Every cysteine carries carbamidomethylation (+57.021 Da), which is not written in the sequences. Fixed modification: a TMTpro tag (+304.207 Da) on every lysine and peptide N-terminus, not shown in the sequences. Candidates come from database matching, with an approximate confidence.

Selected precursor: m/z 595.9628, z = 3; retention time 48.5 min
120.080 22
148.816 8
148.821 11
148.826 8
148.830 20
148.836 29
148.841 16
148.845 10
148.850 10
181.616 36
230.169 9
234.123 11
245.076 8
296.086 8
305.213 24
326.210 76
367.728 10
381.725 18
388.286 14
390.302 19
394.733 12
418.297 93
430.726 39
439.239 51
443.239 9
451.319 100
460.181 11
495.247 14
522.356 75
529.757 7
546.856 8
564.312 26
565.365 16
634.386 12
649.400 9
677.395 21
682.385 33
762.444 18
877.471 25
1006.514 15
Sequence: LFS(ph)QDECAK
ID confidence: near certain
Formula: C62[13C]14H123N14[15N]4O26PS; Monoisotopic mass: 1784.8665 Da; Precursor mass error: +0.0 ppm; Share of listed intensity explained: 48%; Bond coverage: 5 of 8; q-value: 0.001; Taxon: Homo sapiens; Precursor neutral mass: 1784.867 Da
Ions assigned: 451.319 -> y1 +K; 522.356 -> y2 +A; 682.385 -> y3 +C; 418.297 -> b1 +L; 565.365 -> b2 +F; 634.386 -> b3-H3PO4; 762.444 -> b4-H3PO4; 877.471 -> b5-H3PO4; 1006.514 -> b6-H3PO4; 390.302 -> a1; 245.076 -> int. DE; 120.080 -> imm. F; 305.213 -> tag ion

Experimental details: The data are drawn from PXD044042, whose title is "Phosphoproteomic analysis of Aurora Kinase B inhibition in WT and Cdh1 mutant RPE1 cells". organism=Homo sapiens. The sample: strain: RPE1; material: cells; tmt mix: wild type and Cdh1 mutant, barasertib and untreated. Proteins were proteolysed with trypsin. Acquisition: HCD on Orbitrap Eclipse.